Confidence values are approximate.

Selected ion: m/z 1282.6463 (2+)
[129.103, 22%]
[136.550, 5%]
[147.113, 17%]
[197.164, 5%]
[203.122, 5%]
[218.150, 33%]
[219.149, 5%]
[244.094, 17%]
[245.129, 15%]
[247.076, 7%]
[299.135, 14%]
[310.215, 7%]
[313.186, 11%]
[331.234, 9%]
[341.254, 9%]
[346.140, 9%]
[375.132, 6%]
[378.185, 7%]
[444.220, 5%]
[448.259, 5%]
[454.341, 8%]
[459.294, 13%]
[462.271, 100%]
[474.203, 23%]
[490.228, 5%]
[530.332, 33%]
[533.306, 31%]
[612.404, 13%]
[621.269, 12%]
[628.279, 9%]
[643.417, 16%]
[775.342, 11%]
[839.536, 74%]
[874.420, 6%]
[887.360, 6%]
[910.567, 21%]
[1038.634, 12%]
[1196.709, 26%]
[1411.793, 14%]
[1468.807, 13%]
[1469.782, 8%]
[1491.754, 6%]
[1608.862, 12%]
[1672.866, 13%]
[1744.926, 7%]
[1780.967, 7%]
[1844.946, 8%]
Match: GADMVFVTAGM(ox)GGGTGTGAAPVIAQIAK, secure, 99%
Modifications: oxidation on M11
Calculated mass: 2563.2774 Da
Bond coverage: 18 of 27
Source protein: Cell division protein FtsZ (ftsZ, P17865)
Protein positions: 95-122
Species: Bacillus subtilis
Fragment ions: 147.113: y1, 218.150: y2, 331.234: y3, 459.294: y4, 530.332: y5, 643.417: y6, 839.536: y8, 910.567: y9, 1038.634: y11, 1196.709: y13, 1411.793: y16, 1468.807: y17, 1672.866: y19, 1844.946: y21, 244.094: b3, 375.132: b4, 474.203: b5, 621.269: b6, 129.103: y1-H2O, 1608.862: y19-CH4SO, 1780.967: y21-CH4SO, 874.420: b9-H2O, 247.076: int. DM, 310.215: int. PVI, 313.186: int. IAQ, 378.185: int. MVF

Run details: The sample was obtained from Bacillus subtilis subsp. subtilis str. 168. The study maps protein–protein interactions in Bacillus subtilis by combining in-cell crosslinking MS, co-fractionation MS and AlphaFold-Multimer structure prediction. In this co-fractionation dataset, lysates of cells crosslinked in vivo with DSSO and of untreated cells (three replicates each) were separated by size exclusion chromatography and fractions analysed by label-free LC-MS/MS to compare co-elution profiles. Sample details: strain: 168. Proteins were proteolysed with trypsin. Instrument for these spectra: Q Exactive.